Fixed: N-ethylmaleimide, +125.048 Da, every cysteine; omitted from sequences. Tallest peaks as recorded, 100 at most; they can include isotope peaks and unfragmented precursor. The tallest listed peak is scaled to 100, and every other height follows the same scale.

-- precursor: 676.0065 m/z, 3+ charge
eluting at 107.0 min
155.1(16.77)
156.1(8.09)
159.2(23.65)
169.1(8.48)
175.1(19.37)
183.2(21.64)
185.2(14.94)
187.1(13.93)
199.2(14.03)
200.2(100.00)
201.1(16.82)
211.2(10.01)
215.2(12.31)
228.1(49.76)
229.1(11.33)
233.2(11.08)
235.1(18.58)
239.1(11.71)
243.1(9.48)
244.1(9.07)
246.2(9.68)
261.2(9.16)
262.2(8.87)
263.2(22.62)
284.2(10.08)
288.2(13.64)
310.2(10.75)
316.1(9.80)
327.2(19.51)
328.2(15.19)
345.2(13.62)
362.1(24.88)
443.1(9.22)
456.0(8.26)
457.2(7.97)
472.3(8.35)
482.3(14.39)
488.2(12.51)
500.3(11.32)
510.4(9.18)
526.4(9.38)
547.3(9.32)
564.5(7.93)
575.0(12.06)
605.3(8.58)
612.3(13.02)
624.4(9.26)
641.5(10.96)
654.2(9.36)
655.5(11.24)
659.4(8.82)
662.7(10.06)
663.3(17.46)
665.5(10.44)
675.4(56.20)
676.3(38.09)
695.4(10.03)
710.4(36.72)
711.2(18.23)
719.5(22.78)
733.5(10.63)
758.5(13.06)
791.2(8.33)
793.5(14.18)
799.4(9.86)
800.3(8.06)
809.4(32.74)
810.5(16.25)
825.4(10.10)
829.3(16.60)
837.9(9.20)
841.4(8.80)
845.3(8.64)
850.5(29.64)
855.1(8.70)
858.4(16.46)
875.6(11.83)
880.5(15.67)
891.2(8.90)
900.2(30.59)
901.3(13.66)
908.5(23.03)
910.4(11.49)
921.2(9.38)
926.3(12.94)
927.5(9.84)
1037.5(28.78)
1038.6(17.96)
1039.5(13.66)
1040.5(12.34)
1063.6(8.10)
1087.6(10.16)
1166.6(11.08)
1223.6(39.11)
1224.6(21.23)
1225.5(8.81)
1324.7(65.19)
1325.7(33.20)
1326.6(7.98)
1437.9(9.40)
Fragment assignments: 175.1 = y1 +R | 246.2 = y2 +A | 345.2 = y3 +V | 482.3 = y4 +H | 710.4 = y5 +C | 809.4 = y6 +V | 908.5 = y7 +V | 1037.5 = y8 +E | 1166.6 = y9 +E | 1223.6 = y10 +G | 612.3 = y10^2 | 1324.7 = y11 +T | 663.3 = y11^2 | 719.5 = y12^2 +L | 850.5 = y14^2 +DF | 900.2 = y15^2 +V | 228.1 = b2 +NL | 327.2 = b3 +V | 310.2 = b3-17 | 200.2 = a2 | 841.4 = b14^2 or y14-18^2 | 891.2 = b15^2 or y15-18^2 | 711.2 = y5+i | 810.5 = y6+i | 1038.6 = y8+i | 1224.6 = y10+i | 1325.7 = y11+i
Peptide: NLVDFLTGEEVVCHVAR
Certainty: confident, 99%
Mods: only the fixed ones | Monoisotopic mass: 2024.9990 Da | Precursor error: -0.6 ppm | Bond coverage: 14 of 16 | Taxon: Homo sapiens | Order not fixed by the main ion series: N1-L2, D4-F5

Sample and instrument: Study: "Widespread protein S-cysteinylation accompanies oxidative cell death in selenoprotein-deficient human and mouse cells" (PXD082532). The study's record names Homo sapiens and Mus musculus. Sample details: extract: in-gel tryptic digest. The digesting enzyme was trypsin. Acquisition details: instrument Orbitrap Fusion Lumos, fragmentation HCD. MS2 resolution: low (0.5 m/z tolerance).